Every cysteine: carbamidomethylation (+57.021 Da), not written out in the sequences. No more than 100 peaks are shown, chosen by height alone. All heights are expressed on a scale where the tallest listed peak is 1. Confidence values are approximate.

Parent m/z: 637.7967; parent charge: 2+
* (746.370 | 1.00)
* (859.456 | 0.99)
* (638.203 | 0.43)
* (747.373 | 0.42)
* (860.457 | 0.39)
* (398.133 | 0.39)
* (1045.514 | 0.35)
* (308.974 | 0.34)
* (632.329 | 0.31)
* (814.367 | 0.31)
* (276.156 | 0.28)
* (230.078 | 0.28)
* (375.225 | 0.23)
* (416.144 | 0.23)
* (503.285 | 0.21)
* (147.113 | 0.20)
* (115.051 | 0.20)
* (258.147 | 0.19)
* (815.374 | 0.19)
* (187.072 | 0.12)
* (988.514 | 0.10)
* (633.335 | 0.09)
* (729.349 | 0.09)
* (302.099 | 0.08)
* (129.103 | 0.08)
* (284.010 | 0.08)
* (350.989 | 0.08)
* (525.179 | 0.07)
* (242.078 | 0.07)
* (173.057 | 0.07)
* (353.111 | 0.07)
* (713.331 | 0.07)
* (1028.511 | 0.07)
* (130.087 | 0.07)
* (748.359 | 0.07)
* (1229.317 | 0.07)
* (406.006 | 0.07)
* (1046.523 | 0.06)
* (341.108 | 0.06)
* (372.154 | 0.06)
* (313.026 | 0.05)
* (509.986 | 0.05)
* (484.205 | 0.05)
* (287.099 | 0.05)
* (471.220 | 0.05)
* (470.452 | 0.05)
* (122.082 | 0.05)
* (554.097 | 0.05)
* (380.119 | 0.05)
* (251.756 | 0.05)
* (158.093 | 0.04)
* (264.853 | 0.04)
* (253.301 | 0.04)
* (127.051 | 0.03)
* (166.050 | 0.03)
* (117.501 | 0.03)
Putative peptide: GGDGQ[+0.9840]INEQVEK
P(correct): 0.99
Mods: deamidation on Q5
Calculated mass: 1273.5786 Da
Bond coverage: 10 of 11
Source protein: Peroxisomal membrane protein PEX14 (PEX14, O75381)
Position in protein: 352-363
Protein's organism: Homo sapiens
Peaks accounted for:
147.113 y1
276.156 y2
375.225 y3
503.285 y4
632.329 y5
746.370 y6
859.456 y7
1045.514 y9
115.051 b2
230.078 b3
287.099 b4
416.144 b5
129.103 y1-18
130.087 y1-17
258.147 y2-18
729.349 y6-17
398.133 b5-18
173.057 internal GD
187.072 internal GQ[+0.9840]
302.099 internal DGQ[+0.9840]
372.154 internal NEQ
471.220 internal NEQV
633.335 y5 iso1
747.373 y6 iso1
860.457 y7 iso1
1046.523 y9 iso1

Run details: Sampled organism(s): Homo sapiens. For digestion, trypsin was used. The peptide ions were fragmented by HCD.